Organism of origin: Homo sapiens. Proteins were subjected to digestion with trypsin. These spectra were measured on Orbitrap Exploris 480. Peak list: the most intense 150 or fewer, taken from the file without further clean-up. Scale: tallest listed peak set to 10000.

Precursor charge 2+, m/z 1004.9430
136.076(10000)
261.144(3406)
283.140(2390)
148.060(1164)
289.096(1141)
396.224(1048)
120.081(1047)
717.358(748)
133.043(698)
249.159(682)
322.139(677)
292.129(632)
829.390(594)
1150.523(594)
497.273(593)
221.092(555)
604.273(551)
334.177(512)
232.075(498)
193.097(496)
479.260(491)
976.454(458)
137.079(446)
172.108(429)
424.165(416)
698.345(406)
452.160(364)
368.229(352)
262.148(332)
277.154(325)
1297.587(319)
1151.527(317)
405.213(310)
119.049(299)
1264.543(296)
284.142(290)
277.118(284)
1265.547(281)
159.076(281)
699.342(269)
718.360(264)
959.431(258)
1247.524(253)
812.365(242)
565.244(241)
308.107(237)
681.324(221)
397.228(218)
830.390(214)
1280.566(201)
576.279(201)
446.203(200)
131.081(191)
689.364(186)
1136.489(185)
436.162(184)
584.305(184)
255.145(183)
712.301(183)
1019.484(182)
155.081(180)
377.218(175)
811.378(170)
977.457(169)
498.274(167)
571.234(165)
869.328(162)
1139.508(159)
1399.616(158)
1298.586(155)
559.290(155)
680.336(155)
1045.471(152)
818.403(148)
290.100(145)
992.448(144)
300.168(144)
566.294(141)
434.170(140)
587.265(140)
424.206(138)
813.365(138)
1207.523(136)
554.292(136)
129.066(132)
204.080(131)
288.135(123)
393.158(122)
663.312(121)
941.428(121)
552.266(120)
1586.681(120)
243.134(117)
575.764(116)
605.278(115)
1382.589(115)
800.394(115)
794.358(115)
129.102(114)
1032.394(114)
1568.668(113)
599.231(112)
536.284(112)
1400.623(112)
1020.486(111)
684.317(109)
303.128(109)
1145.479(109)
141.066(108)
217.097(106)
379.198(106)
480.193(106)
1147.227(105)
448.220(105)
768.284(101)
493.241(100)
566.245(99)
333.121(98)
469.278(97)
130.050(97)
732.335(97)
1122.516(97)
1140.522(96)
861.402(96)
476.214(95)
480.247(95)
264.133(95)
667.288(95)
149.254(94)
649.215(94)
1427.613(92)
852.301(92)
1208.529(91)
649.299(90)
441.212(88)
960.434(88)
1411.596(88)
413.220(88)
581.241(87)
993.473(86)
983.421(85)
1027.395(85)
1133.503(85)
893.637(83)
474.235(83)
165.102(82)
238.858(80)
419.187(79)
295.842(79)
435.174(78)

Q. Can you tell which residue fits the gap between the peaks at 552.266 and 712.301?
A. The peaks are 160.035 apart, matching cysteine (C) with carbamidomethylation with residue mass 160.031.

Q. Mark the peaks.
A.
y1 +E: 148.060
y2 +L: 261.144
y3 +Y: 424.206
y5 +AG: 552.266
y6 +C[+57.0215]: 712.301
b2 +SA: 159.076
b3 +Y: 322.139
b5 +PG: 476.214
b6 +Q: 604.273
b7 +I: 717.358
b8 +T: 818.403
b10 +SN: 1019.484
b11 +M: 1150.523
b12 +F: 1297.587
y1-18: 130.050
y2-18: 243.134
b2-18: 141.066
b8-18: 800.394
b11-17: 1133.503
b12-17: 1280.566
a2: 131.081
a5: 448.220
a6: 576.279
a7: 689.364
internal AG: 129.066
internal PG: 155.081
internal GY-28: 193.097
internal C[+57.0215]A-28: 204.080
internal GY: 221.092
internal C[+57.0215]A: 232.075
internal YL-28: 249.159
internal YL: 277.154
internal PGQ: 283.140
internal C[+57.0215]AG: 289.096
internal AGY: 292.129
internal TSN: 303.128
internal FC[+57.0215]: 308.107
internal SNM: 333.121
internal GYL: 334.177
internal NMF: 393.158
internal PGQI: 396.224
internal AGYL: 405.213
internal TSNM: 434.170
internal FC[+57.0215]AG: 436.162
internal YPGQ: 446.203
internal C[+57.0215]AGY: 452.160
internal SNMF: 480.193
internal PGQIT: 497.273
internal PGQITS: 584.305
imm F: 120.081
imm C(cam): 133.043
imm Y: 136.076
imm Y 13C: 137.079
y2 13C: 262.148
internal PGQ 13C: 284.142
internal C[+57.0215]AG 13C: 290.100
internal PGQI 13C: 397.228
internal TSNM 13C: 435.174
internal PGQIT 13C: 498.274
b6 13C: 605.278
b7 13C: 718.360
b10 13C: 1020.486
b11 13C: 1151.527
b12 13C: 1298.586

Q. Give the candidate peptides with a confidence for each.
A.
  SAYPGQITSNMFC[+57.0215]AGYLE, 0.99